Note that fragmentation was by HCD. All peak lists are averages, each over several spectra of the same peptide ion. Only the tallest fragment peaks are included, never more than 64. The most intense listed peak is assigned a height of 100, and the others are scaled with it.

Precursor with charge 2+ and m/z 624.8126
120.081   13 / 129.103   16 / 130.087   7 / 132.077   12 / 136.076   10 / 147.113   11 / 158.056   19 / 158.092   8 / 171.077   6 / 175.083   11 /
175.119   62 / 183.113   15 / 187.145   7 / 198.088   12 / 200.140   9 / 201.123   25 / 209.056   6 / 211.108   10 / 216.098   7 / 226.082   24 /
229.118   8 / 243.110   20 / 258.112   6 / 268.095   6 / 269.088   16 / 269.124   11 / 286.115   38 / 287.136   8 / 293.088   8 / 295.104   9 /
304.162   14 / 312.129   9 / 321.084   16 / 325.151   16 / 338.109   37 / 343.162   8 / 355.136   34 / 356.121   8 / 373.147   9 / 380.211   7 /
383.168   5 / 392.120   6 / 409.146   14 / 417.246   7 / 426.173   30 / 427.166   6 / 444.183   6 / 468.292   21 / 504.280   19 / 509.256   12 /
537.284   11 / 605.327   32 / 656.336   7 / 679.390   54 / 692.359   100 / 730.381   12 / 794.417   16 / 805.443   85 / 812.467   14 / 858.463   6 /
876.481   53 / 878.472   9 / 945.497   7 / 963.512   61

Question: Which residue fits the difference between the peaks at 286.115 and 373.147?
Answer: The distance between the peaks is 87.032, which fits the residue mass of serine (S), 87.032.

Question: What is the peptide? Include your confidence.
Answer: [Carbamyl]-NQSALSTSIER
Match probability: 99%
Alternatives: nothing close

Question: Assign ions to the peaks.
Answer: y1 175.119; y2 304.162; y3 417.246; y4 504.280; y5 605.327; y6 692.359; y7 805.443; y8 876.481; y9 963.512; b1 158.056; b2 286.115; b3 373.147; b4 444.183; y1-NH3 158.092; y2-NH3 287.136; y8-H2O 858.463; y10-H2O(2+) 537.284; b2-NH3 269.088; b3-H2O 355.136; b3-NH3 356.121; b4-H2O 426.173; LS-H2O internal 183.113; QS-H2O internal 198.088; LS internal 201.123; QS internal 216.098

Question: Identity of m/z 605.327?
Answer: The annotation at m/z 605.327 is y5, which stands for the last 5 residues (TSIER), charge 1+.

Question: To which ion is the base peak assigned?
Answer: m/z 692.359 is identified as y6, representing the last 6 residues (STSIER), charge 1+.